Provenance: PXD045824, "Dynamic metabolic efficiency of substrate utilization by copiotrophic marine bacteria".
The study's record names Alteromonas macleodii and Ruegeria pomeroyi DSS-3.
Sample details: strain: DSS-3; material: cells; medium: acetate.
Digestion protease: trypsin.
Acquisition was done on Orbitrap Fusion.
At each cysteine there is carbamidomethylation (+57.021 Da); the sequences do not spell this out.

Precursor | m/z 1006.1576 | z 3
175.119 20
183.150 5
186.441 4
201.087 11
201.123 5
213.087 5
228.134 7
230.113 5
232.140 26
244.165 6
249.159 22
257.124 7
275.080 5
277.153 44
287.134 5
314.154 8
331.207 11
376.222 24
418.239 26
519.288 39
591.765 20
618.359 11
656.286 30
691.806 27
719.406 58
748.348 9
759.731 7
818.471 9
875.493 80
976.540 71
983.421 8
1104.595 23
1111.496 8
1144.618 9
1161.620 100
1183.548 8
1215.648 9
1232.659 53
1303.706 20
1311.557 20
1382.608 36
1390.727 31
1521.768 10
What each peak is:
175.119	y1 +R
232.140	y2 +G
331.207	y3 +V
418.239	y4 +S
519.288	y5 +T
618.359	y6 +V
719.406	y7 +T
818.471	y8 +V
875.493	y9 +G
976.540	y10 +T
1104.595	y11 +Q
1161.620	y12 +G
1232.659	y13 +A
1303.706	y14 +A
1390.727	y15 +S
1521.768	y16 +M
277.153	b2 +YL
376.222	b3 +V
983.421	b8
1111.496	b9 +Q
1311.557	b11 +AE
1382.608	b12 +A
249.159	a2
201.087	int(AE)
201.123	int(VT)
230.113	int(QT)
257.124	int(AGQ)
275.080	int(CN)
287.134	int(GQT)
Candidate sequences:
1) YLVACNFDQAEALMSAAGQTGVTVTSVGR (prob. 99%)
Theoretical neutral mass: 3015.4430 Da
Error: +2.6 ppm
Matched intensity: 84%
Protein's organism: Ruegeria pomeroyi
Neutral mass: 3015.451 Da
Order not fixed by the main ion series: Y1-L2, A4-D8, A10-E11